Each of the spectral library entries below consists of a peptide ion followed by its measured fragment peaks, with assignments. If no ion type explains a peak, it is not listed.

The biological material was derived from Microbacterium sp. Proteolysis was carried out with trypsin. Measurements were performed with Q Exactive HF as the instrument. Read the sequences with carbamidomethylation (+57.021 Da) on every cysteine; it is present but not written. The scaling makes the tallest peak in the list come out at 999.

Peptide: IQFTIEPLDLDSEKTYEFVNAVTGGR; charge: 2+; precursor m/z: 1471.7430
Mz=225.124 relInt=76 id=b2-NH3
Mz=231.113 relInt=56 id=int(FT-H2O)
Mz=242.149 relInt=528 id=b2
Mz=249.123 relInt=65 id=int(FT)
Mz=276.134 relInt=82 id=int(QF)
Mz=289.161 relInt=150 id=y3
Mz=326.171 relInt=117 id=int(PLD)
Mz=359.171 relInt=105 id=int(QFT-H2O)
Mz=377.184 relInt=60 id=int(QFT)
Mz=389.218 relInt=171 id=b3
Mz=390.209 relInt=292 id=y4
Mz=439.257 relInt=47 id=int(PLDL)
Mz=472.255 relInt=328 id=b4-H2O
Mz=473.244 relInt=147 id=b4-NH3
Mz=489.277 relInt=103 id=y5
Mz=490.266 relInt=254 id=b4
Mz=554.279 relInt=97 id=int(PLDLD)
Mz=560.316 relInt=106 id=y6
Mz=575.355 relInt=50 id=a5
Mz=585.338 relInt=181 id=b5-H2O
Mz=603.355 relInt=82 id=b5
Mz=674.357 relInt=240 id=y7
Mz=714.382 relInt=106 id=b6-H2O
Mz=732.391 relInt=160 id=b6
Mz=773.427 relInt=124 id=y8
Mz=920.494 relInt=211 id=y9
Mz=1049.533 relInt=136 id=y10
Mz=1106.048 relInt=58 id=y20(2+)
Mz=1106.549 relInt=137 id=y20(2+) iso1
Mz=1212.604 relInt=139 id=y11
Mz=1313.648 relInt=258 id=y12
Mz=1441.739 relInt=159 id=y13
Mz=1657.814 relInt=295 id=y15
Mz=1658.826 relInt=327 id=y15 iso1
Mz=1772.859 relInt=128 id=y16
Mz=1885.937 relInt=200 id=y17
Mz=1886.928 relInt=302 id=y17 iso1
Mz=2000.966 relInt=100 id=y18
Mz=2211.096 relInt=411 id=y20
Mz=2212.089 relInt=999 id=y20 iso1
Mz=2323.127 relInt=98 id=y21-NH3
Mz=2340.130 relInt=121 id=y21
Mz=2341.136 relInt=294 id=y21 iso1
Confidence in the match: 0.99

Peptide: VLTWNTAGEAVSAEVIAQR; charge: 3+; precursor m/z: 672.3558
Mz=159.076 relInt=360 id=int(SA)
Mz=159.091 relInt=118 id=imm. W
Mz=175.118 relInt=629 id=y1
Mz=185.165 relInt=427 id=a2
Mz=187.072 relInt=212 id=int(GE)
Mz=201.087 relInt=150 id=int(EA)
Mz=213.159 relInt=188 id=b2
Mz=288.119 relInt=139 id=int(SAE)
Mz=303.178 relInt=152 id=y2
Mz=357.185 relInt=107 id=y3-NH3
Mz=374.214 relInt=562 id=y3
Mz=487.298 relInt=676 id=y4
Mz=586.366 relInt=513 id=y5
Mz=715.409 relInt=545 id=y6
Mz=786.447 relInt=531 id=y7
Mz=873.473 relInt=999 id=y8
Confidence in the match: 0.99

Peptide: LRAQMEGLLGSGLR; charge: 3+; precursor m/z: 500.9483
Mz=104.053 relInt=150 id=imm. M
Mz=158.092 relInt=78 id=y1-NH3
Mz=175.119 relInt=655 id=y1
Mz=432.257 relInt=115 id=y4
Mz=469.291 relInt=71 id=b4
Mz=471.266 relInt=47 id=y5-H2O
Mz=489.278 relInt=999 id=y5
Mz=602.361 relInt=329 id=y6
Mz=729.372 relInt=66 id=b6
Mz=758.396 relInt=46 id=a7
Mz=772.469 relInt=63 id=y8
Mz=786.391 relInt=405 id=b7
Mz=871.481 relInt=153 id=a8
Mz=899.469 relInt=259 id=b8
Confidence in the match: 0.99

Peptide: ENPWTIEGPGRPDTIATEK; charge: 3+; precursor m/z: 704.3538
Mz=147.113 relInt=428 id=y1
Mz=155.082 relInt=60 id=int(GP)
Mz=159.092 relInt=235 id=imm. W
Mz=187.144 relInt=169 id=int(TI-CO)
Mz=215.139 relInt=128 id=int(TI)
Mz=216.098 relInt=155 id=a2
Mz=226.082 relInt=615 id=b2-H2O
Mz=227.067 relInt=136 id=b2-NH3
Mz=244.093 relInt=536 id=b2
Mz=256.145 relInt=772 id=int(PW-CO)
Mz=258.146 relInt=272 id=y2-H2O
Mz=276.155 relInt=233 id=y2
Mz=284.140 relInt=999 id=int(PW)
Mz=323.136 relInt=212 id=b3-H2O
Mz=324.119 relInt=59 id=b3-NH3
Mz=367.177 relInt=336 id=int(PWT-H2O)
Mz=377.204 relInt=349 id=y3
Mz=385.189 relInt=287 id=int(PWT)
Mz=430.232 relInt=64 id=y4-H2O
Mz=448.243 relInt=199 id=y4
Mz=509.217 relInt=56 id=b4-H2O
Mz=610.258 relInt=40 id=b5-H2O
Mz=621.329 relInt=106 id=y12(2+)
Mz=662.373 relInt=171 id=y6
Mz=685.853 relInt=102 id=y13(2+)
Mz=792.913 relInt=168 id=y15(2+)
Mz=874.451 relInt=144 id=y8
Mz=885.958 relInt=48 id=y16(2+)
Mz=934.477 relInt=98 id=y17(2+)
Mz=1184.634 relInt=63 id=y11
Mz=1241.651 relInt=170 id=y12
Mz=1370.691 relInt=148 id=y13
Mz=1483.755 relInt=43 id=y14
Mz=1584.842 relInt=36 id=y15
Confidence in the match: 0.99